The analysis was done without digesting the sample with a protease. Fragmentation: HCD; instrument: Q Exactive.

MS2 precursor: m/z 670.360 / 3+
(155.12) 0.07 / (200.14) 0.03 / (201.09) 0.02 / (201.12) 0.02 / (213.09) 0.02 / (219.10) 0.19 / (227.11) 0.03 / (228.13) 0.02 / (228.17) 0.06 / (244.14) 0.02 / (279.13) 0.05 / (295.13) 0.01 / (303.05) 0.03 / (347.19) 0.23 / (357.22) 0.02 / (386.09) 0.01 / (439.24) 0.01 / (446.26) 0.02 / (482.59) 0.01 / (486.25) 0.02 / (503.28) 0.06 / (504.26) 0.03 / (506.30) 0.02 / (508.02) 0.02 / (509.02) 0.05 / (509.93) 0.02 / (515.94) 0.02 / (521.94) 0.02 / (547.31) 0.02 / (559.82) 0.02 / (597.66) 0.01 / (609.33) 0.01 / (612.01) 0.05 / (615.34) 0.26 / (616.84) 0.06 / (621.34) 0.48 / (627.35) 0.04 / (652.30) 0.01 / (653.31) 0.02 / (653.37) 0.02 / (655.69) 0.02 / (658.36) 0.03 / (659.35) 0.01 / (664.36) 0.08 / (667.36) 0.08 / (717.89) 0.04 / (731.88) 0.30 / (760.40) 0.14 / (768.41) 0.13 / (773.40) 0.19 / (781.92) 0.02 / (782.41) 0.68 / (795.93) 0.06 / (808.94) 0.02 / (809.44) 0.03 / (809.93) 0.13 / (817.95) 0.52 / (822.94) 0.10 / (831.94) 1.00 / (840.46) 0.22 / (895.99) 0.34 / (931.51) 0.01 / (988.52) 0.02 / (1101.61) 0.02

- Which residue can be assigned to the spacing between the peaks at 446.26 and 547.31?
  The spacing of 101.05 matches threonine (T), whose residue mass is 101.05.

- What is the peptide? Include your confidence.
  SRTVIRYELNTETVKAE (very high)

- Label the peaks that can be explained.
  200.14 -> int. KA | 201.09 -> y2-H2O | 201.12 -> int. TV | 219.10 -> y2 | 227.11 -> b2-NH3 | 228.13 -> int. LN | 228.17 -> int. VK | 244.14 -> b2 | 347.19 -> y3 | 357.22 -> b6 2+ | 446.26 -> y4 | 503.28 -> b8 2+ | 547.31 -> y5 | 559.82 -> b9 2+ | 616.84 -> b10 2+ | 658.36 -> b11-H2O 2+ | 664.36 -> parent-H2O 3+ | 667.36 -> b11 2+ | 731.88 -> b12 2+ | 773.40 -> b13-H2O 2+ | 782.41 -> b13 2+ | 822.94 -> b14-H2O 2+ | 831.94 -> b14 2+ | 895.99 -> b15 2+ | 931.51 -> b16 2+ | 988.52 -> b8-NH3 | 1101.61 -> b9-NH3